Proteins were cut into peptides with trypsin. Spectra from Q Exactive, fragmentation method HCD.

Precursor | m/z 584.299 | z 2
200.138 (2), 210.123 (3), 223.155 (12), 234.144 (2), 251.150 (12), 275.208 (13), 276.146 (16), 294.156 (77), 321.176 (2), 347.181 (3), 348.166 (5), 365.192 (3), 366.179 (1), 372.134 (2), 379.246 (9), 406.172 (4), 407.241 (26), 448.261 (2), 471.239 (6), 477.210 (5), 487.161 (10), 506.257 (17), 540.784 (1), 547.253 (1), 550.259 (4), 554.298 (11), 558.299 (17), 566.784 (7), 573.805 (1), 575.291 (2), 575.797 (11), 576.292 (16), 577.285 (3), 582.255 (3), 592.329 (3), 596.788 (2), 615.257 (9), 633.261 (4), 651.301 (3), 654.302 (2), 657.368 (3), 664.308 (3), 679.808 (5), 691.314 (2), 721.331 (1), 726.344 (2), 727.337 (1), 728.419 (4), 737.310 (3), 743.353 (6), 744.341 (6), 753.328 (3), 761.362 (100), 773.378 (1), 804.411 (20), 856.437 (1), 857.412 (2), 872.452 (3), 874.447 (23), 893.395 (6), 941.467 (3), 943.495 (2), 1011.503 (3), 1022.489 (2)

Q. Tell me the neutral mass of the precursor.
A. Result 1166.583 Da; calc: (m/z − 1.00728) × 2.

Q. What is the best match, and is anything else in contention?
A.
1. GVHIPNC[Carbamidomethyl]DKK (almost certain)

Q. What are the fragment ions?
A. [(223.16, "int(HI-CO)"), (251.15, "int(HI)"), (275.21, "y2"), (276.15, "b3-H2O"), (294.16, "b3"), (372.13, "int(PNC[Carbamidomethyl])"), (379.25, "a4"), (407.24, "b4"), (487.16, "int(PNC[Carbamidomethyl]D)"), (506.26, "y8^2"), (575.29, "precursor-H2O^2"), (615.26, "int(PNC[Carbamidomethyl]DK)"), (664.31, "y5"), (743.35, "y6-H2O"), (744.34, "y6-NH3"), (761.36, "y6"), (856.44, "y7-H2O"), (857.41, "y7-NH3"), (874.45, "y7"), (893.40, "b8"), (1011.50, "y8")]
Probable co-eluting peptide: QVHPDTGISSK, 2+, precursor 584.80. Ions: y2 234.14, y3 321.18, b3 365.19, y6 592.33, y8 804.41, y9 941.47, b10 1022.49